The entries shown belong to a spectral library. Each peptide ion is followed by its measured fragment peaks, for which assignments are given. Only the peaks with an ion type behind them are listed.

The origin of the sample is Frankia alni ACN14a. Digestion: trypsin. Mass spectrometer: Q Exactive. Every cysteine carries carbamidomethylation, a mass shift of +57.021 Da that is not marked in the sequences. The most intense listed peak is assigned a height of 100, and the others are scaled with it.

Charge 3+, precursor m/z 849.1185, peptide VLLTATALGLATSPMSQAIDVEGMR
175.12 15 y1
185.16 42 a2
199.18 9 internal LL-28
201.11 17 internal PM-28
213.16 50 b2
215.14 6 internal LT
216.10 7 internal SQ
227.18 14 internal LL
229.10 15 internal PM
242.15 7 internal ALG
284.20 6 internal LGL
298.12 8 internal SPM-18
316.13 10 internal SPM
326.24 10 b3
363.18 35 y3
427.29 7 b4
444.19 11 internal PMSQ
480.32 7 b5-18
492.22 24 y4
591.29 48 y5
652.40 17 b7-18
667.32 34 y12^2
670.42 11 b7
706.32 65 y6
710.83 6 y13^2
765.49 10 b8-18
783.50 7 b8
819.40 74 y7
822.51 15 b9-18
840.52 18 b9
890.44 68 y8
935.59 7 b10-18
953.61 7 b10
1001.48 11 y9-17
1018.50 26 y9
1105.53 60 y10
1236.57 17 y11
1316.61 6 y12-17
1333.63 100 y12
1420.66 22 y13
1521.71 18 y14
1592.75 11 y15
P(correct): 99%